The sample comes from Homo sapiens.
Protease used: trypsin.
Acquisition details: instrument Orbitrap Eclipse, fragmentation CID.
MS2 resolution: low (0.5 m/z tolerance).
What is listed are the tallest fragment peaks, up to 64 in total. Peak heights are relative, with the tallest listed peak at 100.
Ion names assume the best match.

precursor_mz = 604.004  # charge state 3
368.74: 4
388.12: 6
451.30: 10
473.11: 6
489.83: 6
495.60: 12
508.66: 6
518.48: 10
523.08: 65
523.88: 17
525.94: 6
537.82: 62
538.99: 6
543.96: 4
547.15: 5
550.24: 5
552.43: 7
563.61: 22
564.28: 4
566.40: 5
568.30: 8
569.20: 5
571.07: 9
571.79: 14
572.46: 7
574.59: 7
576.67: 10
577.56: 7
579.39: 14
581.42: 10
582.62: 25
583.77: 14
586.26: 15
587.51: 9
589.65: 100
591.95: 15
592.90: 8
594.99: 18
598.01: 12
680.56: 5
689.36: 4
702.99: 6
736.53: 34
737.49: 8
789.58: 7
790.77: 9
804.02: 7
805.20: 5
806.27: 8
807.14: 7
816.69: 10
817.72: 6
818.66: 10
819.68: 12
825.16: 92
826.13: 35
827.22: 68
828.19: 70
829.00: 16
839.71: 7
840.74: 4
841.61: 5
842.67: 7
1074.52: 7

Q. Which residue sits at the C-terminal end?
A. Lysine, i.e. K.

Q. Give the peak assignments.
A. 451.30 (y1), 537.82 (b7 2+), 552.43 (y2), 586.26 (b8 2+), 598.01 (precursor-H2O 3+), 680.56 (b10 2+), 736.53 (y4), 737.49 (y4 M+1), 1074.52 (b7)

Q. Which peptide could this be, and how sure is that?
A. [TMTpro]-RPSEGNEPSTK[TMTpro]
Conf.: 0.99

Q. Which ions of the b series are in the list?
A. b7, b8 and b10.

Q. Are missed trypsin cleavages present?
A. Missed sites: 0.

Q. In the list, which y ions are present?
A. y1, y2 and y4.